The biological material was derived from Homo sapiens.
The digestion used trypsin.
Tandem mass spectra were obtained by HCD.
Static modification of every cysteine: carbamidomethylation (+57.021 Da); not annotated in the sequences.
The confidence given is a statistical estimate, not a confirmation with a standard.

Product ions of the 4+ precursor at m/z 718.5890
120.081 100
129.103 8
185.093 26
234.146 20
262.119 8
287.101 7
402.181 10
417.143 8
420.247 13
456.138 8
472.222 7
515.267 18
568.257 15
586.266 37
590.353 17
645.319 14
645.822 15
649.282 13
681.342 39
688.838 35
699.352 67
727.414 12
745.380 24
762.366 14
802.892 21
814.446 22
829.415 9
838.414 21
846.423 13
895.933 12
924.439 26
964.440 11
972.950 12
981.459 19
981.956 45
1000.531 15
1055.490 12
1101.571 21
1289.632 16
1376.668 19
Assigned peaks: immonium F at 120.081; b7-CH4SO at 699.352; b6-CH4SO at 586.266; y13 2+ at 688.838; y18 2+ at 924.439; y14 2+ at 745.380; y8 at 814.446; y10 at 1101.571; y15 2+ at 802.892; y16 2+ at 838.414; y2 at 234.146; y13 at 1376.668; y19 2+ at 981.459; y6 at 590.353; y12 at 1289.632; y12 2+ iso1 at 645.822; y9 at 1000.531; y12 2+ at 645.319; b8-CH4SO at 846.423; y4 at 420.247; y19-NH3 2+ at 972.950; y7 at 727.414; y17 2+ at 895.933; y16-H2O 2+ at 829.415; internal FN at 262.119; y1-H2O at 129.103; b5-CH4SO at 472.222; internal NGD at 287.101
Peptide: TMGM(ox)VNIFNGDADLSGMTWSHGLSVSK
Confidence: 45%
Runners-up: TM(ox)GMVNIFNGDADLSGMTWSHGLSVSK 45%
From protein: Serpin B4 (SERPINB4, P48594)